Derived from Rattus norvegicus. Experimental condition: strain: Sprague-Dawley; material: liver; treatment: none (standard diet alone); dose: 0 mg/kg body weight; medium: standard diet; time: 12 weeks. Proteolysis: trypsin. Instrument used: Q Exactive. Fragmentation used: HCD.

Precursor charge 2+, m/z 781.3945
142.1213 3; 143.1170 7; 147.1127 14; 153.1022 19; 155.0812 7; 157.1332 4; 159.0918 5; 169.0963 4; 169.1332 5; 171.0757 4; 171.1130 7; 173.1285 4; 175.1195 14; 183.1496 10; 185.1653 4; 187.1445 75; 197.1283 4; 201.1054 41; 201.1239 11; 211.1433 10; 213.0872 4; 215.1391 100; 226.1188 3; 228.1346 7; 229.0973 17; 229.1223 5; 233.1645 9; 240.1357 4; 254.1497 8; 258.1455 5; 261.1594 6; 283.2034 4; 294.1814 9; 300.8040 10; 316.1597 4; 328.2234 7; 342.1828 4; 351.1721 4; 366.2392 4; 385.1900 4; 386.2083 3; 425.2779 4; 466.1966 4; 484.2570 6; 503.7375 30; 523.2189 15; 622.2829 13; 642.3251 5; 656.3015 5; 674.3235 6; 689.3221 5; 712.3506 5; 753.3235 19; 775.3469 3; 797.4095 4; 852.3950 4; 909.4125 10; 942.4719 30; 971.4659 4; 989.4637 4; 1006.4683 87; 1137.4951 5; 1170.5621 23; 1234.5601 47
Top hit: TLLPMPGVMVGDM[Oxidation]GK (prob. 99%)
Elemental formula: C67H116N16O20S3 | Monoisotopic mass: 1560.7714 Da | Mass error: +2.0 ppm | Share of listed intensity explained: 68% | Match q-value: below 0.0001 | Protein: Peroxisomal acyl-coenzyme A oxidase 3 (Acox3, Q63448) | Organism: Rattus norvegicus | Observed mass: 1560.774 Da
Explained peaks:
- 147.11: y(1)
- 351.17: y(3)
- 466.20: y(4)
- 523.22: y(5)
- 622.28: y(6)
- 753.32: y(7)
- 852.40: y(8)
- 909.41: y(9)
- 1006.47: y(10)
- 503.74: y(10)++
- 1137.50: y(11)
- 1234.56: y(12)
- 674.32: y(13)++
- 215.14: b(2)
- 328.22: b(3)
- 425.28: b(4)
- 942.47: y(10)-CH4SO
- 1170.56: y(12)-CH4SO
- 642.33: y(13)-CH4SO++
- 197.13: b(2)-H2O
- 187.14: a(2)
- 155.08: PG internal
- 183.15: LP-CO internal
- 211.14: LP internal
- 254.15: PGV internal
- 342.18: LPM internal
- 385.19: MPGV internal
- 484.26: PGVMV internal